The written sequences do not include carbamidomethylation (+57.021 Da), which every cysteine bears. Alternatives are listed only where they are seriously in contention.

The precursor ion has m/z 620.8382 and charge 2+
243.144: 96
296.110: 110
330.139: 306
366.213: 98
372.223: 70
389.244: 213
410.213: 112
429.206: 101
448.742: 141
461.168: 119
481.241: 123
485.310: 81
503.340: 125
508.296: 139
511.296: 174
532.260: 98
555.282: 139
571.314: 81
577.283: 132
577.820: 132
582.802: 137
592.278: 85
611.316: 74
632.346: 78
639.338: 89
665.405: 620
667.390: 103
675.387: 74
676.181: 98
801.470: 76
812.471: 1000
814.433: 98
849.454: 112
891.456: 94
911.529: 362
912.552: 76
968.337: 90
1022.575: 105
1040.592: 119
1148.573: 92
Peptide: SNQVFYLNKK - 0.90
Error: +0.5 ppm
Backbone bonds with an ion: 4 of 9
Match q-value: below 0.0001
Measured neutral mass: 1239.662 Da
Fragment matches: 243.14 = int. NK | 330.14 = b3 | 372.22 = y3-NH3 | 389.24 = y3 | 429.21 = b4 | 485.31 = y4-NH3 | 665.41 = y5 | 812.47 = y6 | 911.53 = y7 | 1022.58 = y8-NH3

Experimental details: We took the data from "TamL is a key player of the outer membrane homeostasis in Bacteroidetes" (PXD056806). Organism(s): Flavobacterium johnsoniae. Sample details: medium: CYE medium. The peptides come from proteins digested with trypsin. Instrument for these spectra: timsTOF Pro.